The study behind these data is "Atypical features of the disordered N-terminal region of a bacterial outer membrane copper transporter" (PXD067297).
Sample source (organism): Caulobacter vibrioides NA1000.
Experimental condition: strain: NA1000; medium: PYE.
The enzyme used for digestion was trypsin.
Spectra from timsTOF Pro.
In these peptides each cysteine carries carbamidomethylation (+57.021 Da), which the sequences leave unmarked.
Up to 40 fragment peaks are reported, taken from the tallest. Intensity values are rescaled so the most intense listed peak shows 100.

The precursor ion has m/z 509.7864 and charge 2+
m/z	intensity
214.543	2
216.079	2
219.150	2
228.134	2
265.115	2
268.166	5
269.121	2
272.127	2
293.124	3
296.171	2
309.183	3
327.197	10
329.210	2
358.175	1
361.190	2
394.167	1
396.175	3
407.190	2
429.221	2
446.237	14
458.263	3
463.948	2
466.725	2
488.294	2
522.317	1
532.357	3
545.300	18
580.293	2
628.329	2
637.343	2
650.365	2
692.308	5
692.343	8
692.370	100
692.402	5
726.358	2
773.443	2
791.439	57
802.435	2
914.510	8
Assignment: NLVFVAAER [very strong, 99%]
Mods: none | Chemical formula: C46H75N13O13 | Monoisotopic mass: 1017.5607 Da | Precursor mass error: -2.4 ppm | Backbone bonds with an ion: 4 of 8 | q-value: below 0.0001 | Observed mass: 1017.558 Da | Stretches of unproven order: N1-L2, A6-R9
Fragment ions: 446.237 y_4 | 545.300 y_5 | 692.370 y_6 | 791.439 y_7 | 228.134 b_2 | 327.197 b_3 | 358.175 y_3-NH3 | 773.443 y_7-H2O